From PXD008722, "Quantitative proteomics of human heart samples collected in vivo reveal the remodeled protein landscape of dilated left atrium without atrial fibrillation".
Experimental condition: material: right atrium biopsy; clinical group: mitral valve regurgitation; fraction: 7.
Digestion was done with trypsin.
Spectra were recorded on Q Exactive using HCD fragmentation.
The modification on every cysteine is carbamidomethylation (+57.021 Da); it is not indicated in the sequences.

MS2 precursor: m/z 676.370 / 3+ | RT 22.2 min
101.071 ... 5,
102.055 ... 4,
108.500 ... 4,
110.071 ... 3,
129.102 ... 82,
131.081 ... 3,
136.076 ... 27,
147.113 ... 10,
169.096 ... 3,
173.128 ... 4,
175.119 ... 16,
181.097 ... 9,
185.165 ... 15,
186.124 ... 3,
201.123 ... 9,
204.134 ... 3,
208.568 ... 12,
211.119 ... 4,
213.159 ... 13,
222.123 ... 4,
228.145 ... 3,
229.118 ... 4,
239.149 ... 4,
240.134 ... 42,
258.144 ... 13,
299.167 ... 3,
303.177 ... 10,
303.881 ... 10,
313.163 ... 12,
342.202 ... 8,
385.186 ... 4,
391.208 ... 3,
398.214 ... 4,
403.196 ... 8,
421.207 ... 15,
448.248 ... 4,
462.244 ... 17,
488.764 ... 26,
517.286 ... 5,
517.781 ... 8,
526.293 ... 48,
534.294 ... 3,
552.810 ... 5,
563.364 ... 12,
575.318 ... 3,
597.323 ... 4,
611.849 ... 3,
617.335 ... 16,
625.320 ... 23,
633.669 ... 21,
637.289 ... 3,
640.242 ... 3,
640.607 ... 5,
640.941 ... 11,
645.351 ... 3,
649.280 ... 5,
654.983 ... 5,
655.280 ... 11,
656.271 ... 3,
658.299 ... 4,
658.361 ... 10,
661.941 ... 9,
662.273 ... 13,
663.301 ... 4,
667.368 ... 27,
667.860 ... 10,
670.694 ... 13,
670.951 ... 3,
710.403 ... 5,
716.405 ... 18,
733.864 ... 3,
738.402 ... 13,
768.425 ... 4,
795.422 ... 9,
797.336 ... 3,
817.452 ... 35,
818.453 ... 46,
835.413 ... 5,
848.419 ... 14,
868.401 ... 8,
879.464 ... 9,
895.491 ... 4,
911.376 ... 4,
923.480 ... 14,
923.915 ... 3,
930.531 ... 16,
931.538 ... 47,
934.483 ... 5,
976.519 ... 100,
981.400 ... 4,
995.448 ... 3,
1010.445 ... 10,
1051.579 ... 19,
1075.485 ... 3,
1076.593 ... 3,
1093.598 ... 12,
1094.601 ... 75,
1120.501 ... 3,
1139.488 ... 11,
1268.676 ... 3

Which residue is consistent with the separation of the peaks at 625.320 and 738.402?
The gap equals 113.082 and corresponds to leucine or isoleucine (L/I), which has a residue mass of 113.084.

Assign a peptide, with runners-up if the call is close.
{"ARYPHLGQKPGGSDFLRK": 0.99}

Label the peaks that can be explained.
101.071 = immonium Q | 110.071 = immonium H | 129.102 = y1-H2O | 136.076 = immonium Y | 147.113 = y1 | 211.119 = b2-NH3 | 228.145 = b2 | 313.163 = b5++ | 391.208 = b3 | 398.214 = b7++ | 462.244 = b8++ | 488.764 = y9++ | 517.286 = b9-H2O++ | 517.781 = b9-NH3++ | 526.293 = b9++ | 552.810 = y10++ | 563.364 = y4 | 597.323 = a5 | 625.320 = b5 | 645.351 = y12++ | 670.694 = precursor-NH3+++ | 710.403 = a6 | 738.402 = b6 | 795.422 = b7 | 879.464 = y8 | 895.491 = a8 | 923.480 = b8 | 976.519 = y9 | 1051.579 = b9
Likely co-fragmented peptide: EKYLTVQNTVR (2+), giving 175.119 = y1 | 258.144 = b2 | 421.207 = b3 | 534.294 = b4 | 617.335 = y5 | 716.405 = y6 | 817.452 = y7 | 930.531 = y8 | 1093.598 = y9